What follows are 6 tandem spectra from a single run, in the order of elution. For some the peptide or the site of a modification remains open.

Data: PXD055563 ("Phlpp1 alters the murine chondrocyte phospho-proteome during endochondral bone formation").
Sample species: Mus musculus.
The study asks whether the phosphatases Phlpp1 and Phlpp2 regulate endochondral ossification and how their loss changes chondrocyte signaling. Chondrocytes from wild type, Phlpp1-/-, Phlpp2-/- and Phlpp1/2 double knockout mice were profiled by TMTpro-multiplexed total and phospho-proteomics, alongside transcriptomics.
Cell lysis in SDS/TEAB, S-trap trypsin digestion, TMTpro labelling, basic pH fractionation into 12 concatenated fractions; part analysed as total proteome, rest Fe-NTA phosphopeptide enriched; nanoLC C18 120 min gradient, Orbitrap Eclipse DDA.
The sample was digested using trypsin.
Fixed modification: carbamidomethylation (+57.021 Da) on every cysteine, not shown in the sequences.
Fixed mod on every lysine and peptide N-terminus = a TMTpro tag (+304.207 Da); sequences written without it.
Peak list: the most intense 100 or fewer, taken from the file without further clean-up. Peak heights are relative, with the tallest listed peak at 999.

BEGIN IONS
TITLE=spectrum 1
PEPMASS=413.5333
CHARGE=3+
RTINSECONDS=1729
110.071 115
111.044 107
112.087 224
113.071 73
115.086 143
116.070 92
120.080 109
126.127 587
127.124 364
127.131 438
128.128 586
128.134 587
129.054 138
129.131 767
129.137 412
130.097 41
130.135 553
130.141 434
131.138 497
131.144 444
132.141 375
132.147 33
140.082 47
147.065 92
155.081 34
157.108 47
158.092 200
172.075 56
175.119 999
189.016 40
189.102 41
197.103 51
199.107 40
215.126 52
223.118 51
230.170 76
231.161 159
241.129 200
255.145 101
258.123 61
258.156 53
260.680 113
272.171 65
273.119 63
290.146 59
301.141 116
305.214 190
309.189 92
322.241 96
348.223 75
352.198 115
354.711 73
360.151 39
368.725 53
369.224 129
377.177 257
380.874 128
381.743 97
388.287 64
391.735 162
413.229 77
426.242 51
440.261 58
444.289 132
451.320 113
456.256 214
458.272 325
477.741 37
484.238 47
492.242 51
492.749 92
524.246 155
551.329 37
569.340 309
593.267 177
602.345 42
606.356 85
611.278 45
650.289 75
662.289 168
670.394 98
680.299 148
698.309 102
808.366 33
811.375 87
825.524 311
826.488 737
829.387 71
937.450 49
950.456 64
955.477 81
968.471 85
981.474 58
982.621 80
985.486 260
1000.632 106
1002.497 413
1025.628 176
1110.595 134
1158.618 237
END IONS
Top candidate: RS(+79.97)SFSDR, medium or RSS(+79.97)FSDR, very low
The doubt is over which residue is modified.
Measured neutral mass: 1237.578 Da
Peak annotations (best match): y1 = 175.119; y2 = 290.146; y3 = 377.177; y4 = 524.246; y5 = 611.278; b1^2 = 231.161; y1-18 = 157.108; y1-17 = 158.092; y2-17 = 273.119; y3-17 = 360.151; y5-18 = 593.267; y6-98 = 680.299; b3-98^2 = 309.189; b5-98^2 = 426.242; parent-98^3 = 380.874; immonium R-17 = 112.087; immonium F = 120.080; cleaved tag = 305.214; reporter = 126.127; reporter = 127.124; reporter = 127.131; reporter = 128.128; reporter = 128.134; reporter = 129.131; reporter = 129.137; reporter = 130.135; reporter = 130.141; reporter = 131.138; reporter = 131.144; reporter = 132.141; reporter = 132.147

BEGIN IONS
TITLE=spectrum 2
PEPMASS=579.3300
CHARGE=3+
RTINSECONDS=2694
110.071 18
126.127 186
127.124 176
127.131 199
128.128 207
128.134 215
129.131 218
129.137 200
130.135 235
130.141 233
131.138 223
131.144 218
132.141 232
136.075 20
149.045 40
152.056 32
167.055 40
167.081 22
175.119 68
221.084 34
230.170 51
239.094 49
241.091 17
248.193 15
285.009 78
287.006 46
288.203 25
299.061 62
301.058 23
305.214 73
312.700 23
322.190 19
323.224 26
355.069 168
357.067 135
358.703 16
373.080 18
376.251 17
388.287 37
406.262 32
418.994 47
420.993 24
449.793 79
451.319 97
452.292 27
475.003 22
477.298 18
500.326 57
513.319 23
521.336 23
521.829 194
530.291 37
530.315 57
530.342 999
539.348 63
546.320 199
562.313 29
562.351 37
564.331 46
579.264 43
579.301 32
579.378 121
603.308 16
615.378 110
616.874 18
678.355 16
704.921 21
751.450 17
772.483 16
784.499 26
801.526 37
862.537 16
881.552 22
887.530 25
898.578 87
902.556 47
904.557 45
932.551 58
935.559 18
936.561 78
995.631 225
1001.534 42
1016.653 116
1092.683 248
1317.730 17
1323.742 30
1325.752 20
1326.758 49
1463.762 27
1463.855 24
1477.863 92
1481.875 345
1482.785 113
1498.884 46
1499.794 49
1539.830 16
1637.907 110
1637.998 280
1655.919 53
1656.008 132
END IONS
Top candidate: TAS(+79.97)PPPPPKR, high
Formula: C63[13C]14H129N16[15N]4O22P; Calculated monoisotopic mass: 1734.9679 Da; Precursor mass error: +0.2 ppm; Share of listed intensity explained: 42%; Measured neutral mass: 1734.968 Da; Stretches of unproven order: P7-K9
Peak annotations: y1 = 175.119; y4 = 801.526; y5 = 898.578; y5^2 = 449.793; y6 = 995.631; y7 = 1092.683; b1 = 406.262; b2 = 477.298; y4-17 = 784.499; y5-17 = 881.552; y9-98^2 = 616.874; b3-98 = 546.320; cleaved tag = 305.214; reporter = 126.127; reporter = 127.124; reporter = 127.131; reporter = 128.128; reporter = 128.134; reporter = 129.131; reporter = 129.137; reporter = 130.135; reporter = 130.141; reporter = 131.138; reporter = 131.144; reporter = 132.141

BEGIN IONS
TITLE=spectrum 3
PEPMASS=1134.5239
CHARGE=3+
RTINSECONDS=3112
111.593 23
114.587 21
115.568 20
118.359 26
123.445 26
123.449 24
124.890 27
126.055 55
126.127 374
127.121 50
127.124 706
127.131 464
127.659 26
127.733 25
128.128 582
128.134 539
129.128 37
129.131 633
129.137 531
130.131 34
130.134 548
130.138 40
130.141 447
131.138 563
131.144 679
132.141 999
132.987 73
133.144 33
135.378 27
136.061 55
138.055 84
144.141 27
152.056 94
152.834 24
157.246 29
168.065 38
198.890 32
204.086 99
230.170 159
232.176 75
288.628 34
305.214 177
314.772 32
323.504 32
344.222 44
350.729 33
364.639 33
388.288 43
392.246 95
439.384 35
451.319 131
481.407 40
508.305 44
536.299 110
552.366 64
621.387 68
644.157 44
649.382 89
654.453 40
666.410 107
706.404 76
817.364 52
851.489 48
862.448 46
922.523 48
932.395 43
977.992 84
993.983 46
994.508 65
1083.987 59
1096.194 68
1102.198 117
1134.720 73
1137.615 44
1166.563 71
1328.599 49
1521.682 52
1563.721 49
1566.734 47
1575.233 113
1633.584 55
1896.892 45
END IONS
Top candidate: SGSLGSSNGDSDTEREVS(+79.97)DSQAGQNTK, medium or SGSLGSSNGDS(+79.97)DTEREVSDSQAGQNTK, very low or SGSLGSSNGDSDT(+79.97)EREVSDSQAGQNTK, very low
The doubt is over which residue is modified.
Measured neutral mass: 3400.550 Da
Peak annotations (best match): y1 = 451.319; y2 = 552.366; y3 = 666.410; y5 = 851.489; y6 = 922.523; y8 = 1137.615; b1 = 392.246; b3 = 536.299; b4 = 649.382; b5 = 706.404; b8 = 994.508; b10 = 1166.563; b19-98^2 = 1083.987; a3 = 508.305; a4 = 621.387; cleaved tag = 305.214; reporter = 126.127; reporter = 127.121; reporter = 127.124; reporter = 127.131; reporter = 128.128; reporter = 128.134; reporter = 129.128; reporter = 129.131; reporter = 129.137; reporter = 130.131; reporter = 130.134; reporter = 130.138; reporter = 130.141; reporter = 131.138; reporter = 131.144; reporter = 132.141; reporter = 133.144

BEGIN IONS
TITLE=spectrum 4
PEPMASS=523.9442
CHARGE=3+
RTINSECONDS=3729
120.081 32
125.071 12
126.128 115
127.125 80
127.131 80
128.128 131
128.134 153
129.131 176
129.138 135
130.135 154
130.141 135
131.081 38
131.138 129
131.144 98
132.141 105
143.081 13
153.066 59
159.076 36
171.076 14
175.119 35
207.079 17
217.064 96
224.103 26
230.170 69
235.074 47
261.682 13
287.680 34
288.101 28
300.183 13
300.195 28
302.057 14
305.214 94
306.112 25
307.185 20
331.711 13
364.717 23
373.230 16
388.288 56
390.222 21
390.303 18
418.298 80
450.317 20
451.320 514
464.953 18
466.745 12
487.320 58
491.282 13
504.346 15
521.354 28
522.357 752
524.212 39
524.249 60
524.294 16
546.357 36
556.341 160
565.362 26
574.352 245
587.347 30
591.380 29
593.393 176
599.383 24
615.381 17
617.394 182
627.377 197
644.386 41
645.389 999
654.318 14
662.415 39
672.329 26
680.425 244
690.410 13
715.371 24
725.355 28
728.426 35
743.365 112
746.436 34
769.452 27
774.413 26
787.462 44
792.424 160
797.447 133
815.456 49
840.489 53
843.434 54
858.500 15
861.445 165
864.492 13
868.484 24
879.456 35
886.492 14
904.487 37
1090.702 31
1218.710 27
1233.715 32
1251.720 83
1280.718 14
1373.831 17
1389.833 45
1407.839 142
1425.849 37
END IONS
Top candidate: LS(+79.97)SAM(+15.99)SAAK, fairly high
Formula: C51[13C]14H115N12[15N]4O23PS; Calculated monoisotopic mass: 1568.8130 Da; Precursor mass error: -1.4 ppm; Share of listed intensity explained: 59%; Measured neutral mass: 1568.811 Da; Stretches of unproven order: S2-S3
Peak annotations: y1 = 451.320; y2^2 = 261.682; y3 = 593.393; y4 = 680.425; b1 = 418.298; b3 = 672.329; b4 = 743.365; y2-18 = 504.346; y4-18 = 662.415; y4-18^2 = 331.711; b2-98 = 487.320; b3-98 = 574.352; b3-18 = 654.318; b4-98 = 645.389; b4-18 = 725.355; b5-98 = 792.424; b6-98 = 879.456; a1 = 390.303; a4 = 715.371; parent-98^3 = 491.282; int. SA-28 = 131.081; int. AA = 143.081; int. SA = 159.076; int. M(+15.99)S-28 = 207.079; int. M(+15.99)S-18 = 217.064; int. M(+15.99)S = 235.074; int. SAM(+15.99)-18 = 288.101; int. SAM(+15.99) = 306.112; cleaved tag = 305.214; reporter = 126.128; reporter = 127.125; reporter = 127.131; reporter = 128.128; reporter = 128.134; reporter = 129.131; reporter = 129.138; reporter = 130.135; reporter = 130.141; reporter = 131.138; reporter = 131.144; reporter = 132.141

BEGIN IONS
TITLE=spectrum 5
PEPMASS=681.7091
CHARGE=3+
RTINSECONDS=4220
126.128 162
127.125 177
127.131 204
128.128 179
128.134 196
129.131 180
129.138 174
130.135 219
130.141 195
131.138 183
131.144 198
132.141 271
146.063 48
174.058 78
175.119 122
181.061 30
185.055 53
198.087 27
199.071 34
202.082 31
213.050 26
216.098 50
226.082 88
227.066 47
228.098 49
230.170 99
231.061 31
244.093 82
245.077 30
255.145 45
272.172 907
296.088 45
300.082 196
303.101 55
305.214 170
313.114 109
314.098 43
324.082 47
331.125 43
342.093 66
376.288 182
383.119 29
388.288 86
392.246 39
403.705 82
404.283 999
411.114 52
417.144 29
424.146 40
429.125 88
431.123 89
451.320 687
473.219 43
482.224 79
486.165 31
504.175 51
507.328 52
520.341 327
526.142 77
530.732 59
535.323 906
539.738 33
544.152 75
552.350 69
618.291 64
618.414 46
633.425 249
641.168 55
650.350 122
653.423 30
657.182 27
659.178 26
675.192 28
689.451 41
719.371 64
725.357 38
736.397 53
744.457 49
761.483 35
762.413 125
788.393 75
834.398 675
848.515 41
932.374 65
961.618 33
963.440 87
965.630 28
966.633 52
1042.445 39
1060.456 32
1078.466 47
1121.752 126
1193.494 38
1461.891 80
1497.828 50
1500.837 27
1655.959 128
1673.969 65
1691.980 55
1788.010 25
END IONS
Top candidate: SILAKPSSS(+79.97)PDPR, medium or SILAKPSS(+79.97)SPDPR, very low
The doubt is over which residue is modified.
Measured neutral mass: 2042.105 Da
Peak annotations (best match): y1 = 175.119; y2 = 272.172; b1 = 392.246; b3 = 618.414; b4 = 689.451; b5 = 1121.752; b7^2 = 653.423; y2-17 = 255.145; b9-98 = 1461.891; b11-98 = 1673.969; cleaved tag = 305.214; reporter = 126.128; reporter = 127.125; reporter = 127.131; reporter = 128.128; reporter = 128.134; reporter = 129.131; reporter = 129.138; reporter = 130.135; reporter = 130.141; reporter = 131.138; reporter = 131.144; reporter = 132.141

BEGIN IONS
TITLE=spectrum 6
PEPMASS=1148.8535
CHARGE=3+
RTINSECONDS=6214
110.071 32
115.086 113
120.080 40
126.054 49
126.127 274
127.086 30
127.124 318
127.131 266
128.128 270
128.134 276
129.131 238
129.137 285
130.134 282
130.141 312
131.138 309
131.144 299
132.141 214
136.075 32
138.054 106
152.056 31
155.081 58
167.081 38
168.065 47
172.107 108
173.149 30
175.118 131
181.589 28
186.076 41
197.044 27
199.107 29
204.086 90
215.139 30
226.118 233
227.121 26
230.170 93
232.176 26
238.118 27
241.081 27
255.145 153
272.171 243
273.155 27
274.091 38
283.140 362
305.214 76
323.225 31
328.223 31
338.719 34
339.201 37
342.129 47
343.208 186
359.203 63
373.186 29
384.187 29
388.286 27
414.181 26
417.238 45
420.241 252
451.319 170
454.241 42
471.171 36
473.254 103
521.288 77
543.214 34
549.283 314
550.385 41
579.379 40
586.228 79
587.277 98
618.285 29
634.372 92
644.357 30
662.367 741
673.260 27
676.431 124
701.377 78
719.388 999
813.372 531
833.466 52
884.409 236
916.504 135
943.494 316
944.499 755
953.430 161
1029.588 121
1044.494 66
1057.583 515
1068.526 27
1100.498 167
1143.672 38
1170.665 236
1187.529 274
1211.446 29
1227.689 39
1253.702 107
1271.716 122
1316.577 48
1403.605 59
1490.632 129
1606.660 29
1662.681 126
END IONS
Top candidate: DELGPQLLTPGQMGDSSESFS(+79.97)APEDEAPR, high
Formula: C136[13C]7H224N35[15N]2O57PS; Calculated monoisotopic mass: 3443.5401 Da; Precursor mass error: -0.4 ppm; Share of listed intensity explained: 84%; Measured neutral mass: 3443.539 Da; Stretches of unproven order: P5-Q6, P10-S21, P23-E24, D25-E26
Peak annotations: y1 = 175.118; y2 = 272.171; y3 = 343.208; y3^2 = 172.107; y5 = 587.277; y7 = 813.372; y8 = 884.409; b1 = 420.241; b2 = 549.283; b3 = 662.367; b4 = 719.388; b6 = 944.499; b7 = 1057.583; b8 = 1170.665; b9 = 1271.716; y2-17 = 255.145; y4-18 = 454.241; y9-98 = 953.430; y10-98 = 1100.498; y11-98 = 1187.529; y12-98 = 1316.577; y13-98 = 1403.605; y14-98 = 1490.632; y16-98 = 1662.681; b3-18 = 644.357; b4-18 = 701.377; b9-18 = 1253.702; a2 = 521.288; a3 = 634.372; a6 = 916.504; a7 = 1029.588; int. GP-28 = 127.086; int. GP = 155.081; int. TP = 199.107; int. LT = 215.139; int. PQ = 226.118; int. GPQ = 283.140; int. LLT = 328.223; int. PQL = 339.201; int. PED = 342.129; int. TPGQ = 384.187; int. PGQM = 414.181; int. PEDE = 471.171; int. PGQMGD = 586.228; immonium F = 120.080; cleaved tag = 305.214; reporter = 126.127; reporter = 127.124; reporter = 127.131; reporter = 128.128; reporter = 128.134; reporter = 129.131; reporter = 129.137; reporter = 130.134; reporter = 130.141; reporter = 131.138; reporter = 131.144; reporter = 132.141; int. PQ 13C = 227.121